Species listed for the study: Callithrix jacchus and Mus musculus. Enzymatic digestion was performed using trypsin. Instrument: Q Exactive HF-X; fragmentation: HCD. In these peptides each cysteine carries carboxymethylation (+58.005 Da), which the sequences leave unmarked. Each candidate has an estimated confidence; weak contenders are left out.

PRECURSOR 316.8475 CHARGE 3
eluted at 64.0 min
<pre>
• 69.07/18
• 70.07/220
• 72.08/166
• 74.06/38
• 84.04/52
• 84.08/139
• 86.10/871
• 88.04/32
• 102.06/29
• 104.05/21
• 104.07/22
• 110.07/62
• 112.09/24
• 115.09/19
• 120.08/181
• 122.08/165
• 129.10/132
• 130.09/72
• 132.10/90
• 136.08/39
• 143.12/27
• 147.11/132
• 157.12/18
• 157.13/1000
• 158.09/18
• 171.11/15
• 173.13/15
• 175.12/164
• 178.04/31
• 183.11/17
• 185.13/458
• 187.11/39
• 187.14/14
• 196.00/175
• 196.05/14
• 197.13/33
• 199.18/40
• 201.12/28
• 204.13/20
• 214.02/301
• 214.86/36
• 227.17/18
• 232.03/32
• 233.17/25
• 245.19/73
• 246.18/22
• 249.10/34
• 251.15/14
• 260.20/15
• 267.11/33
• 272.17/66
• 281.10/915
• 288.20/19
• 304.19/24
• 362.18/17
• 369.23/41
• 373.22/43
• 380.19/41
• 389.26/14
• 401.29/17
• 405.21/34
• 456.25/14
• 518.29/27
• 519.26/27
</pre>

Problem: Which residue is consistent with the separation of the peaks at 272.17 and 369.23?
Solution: The spacing of 97.06 matches proline (P), whose residue mass is 97.05.

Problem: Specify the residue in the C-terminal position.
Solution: Arginine, symbol R.

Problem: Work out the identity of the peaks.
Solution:
  175.12 y1+
  272.17 y2+
  369.23 y3+
  456.25 y4+
  267.11 b2+
  380.19 b3+
  158.09 y1-NH3+
  249.10 b2-H2O+
  362.18 b3-H2O+
  102.06 a1+
  70.07 immonium P
  84.04 immonium E-H2O
  86.10 immonium L/I
  110.07 immonium H
  112.09 immonium R-NH3

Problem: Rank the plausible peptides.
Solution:
1) EHLLSPPR	98%

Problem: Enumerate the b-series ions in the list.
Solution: b2 and b3.

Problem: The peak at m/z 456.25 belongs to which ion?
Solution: The peak at m/z 456.25 comes from y4+, that is, the last 4 residues (SPPR), charge 1+.